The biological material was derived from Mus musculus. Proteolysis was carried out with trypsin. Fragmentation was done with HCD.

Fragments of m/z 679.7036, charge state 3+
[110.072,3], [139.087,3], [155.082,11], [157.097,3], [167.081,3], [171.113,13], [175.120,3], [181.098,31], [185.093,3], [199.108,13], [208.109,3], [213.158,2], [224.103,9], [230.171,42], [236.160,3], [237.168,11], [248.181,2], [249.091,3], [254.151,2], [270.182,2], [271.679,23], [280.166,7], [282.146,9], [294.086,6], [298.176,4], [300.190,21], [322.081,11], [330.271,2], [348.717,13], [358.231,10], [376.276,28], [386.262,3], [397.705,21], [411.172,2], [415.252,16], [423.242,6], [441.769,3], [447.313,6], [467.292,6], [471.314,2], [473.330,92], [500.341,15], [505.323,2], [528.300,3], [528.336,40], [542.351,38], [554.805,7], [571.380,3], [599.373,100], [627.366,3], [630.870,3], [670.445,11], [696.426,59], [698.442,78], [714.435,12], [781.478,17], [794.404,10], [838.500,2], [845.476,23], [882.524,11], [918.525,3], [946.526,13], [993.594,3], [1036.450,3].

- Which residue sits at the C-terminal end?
  Residue: lysine (K).

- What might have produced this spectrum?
  [+229.1629]-QGIAVM[+15.9949]TPTVPGS[+79.9663]PK[+229.1629]
ID confidence: secure, 99%

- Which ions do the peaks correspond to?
  internal PG	155.082
internal GI	171.113
internal TP-H2O	181.098
internal TP	199.108
tag ion	230.171
y2²⁺	237.168
internal M[+15.9949]T	249.091
internal VPG	254.151
y3-H3PO4²⁺	271.679
internal PTV-H2O	280.166
internal PTV	298.176
y4-H3PO4²⁺	300.190
internal PGS[+79.9663]	322.081
y5-H3PO4²⁺	348.717
b1	358.231
y1	376.276
y5²⁺	397.705
b2	415.252
y2	473.330
a3	500.341
b3	528.336
y3-H3PO4	542.351
a4	571.380
b4	599.373
a5	670.445
y5-H3PO4	696.426
b5	698.442
b6-CH4SO	781.478
y5	794.404
b6	845.476
b7-CH4SO	882.524
a7	918.525
b7	946.526
y8-H3PO4	993.594

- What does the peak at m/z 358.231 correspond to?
  m/z 358.231 is identified as b1, representing the first residue (Q), charge 1+.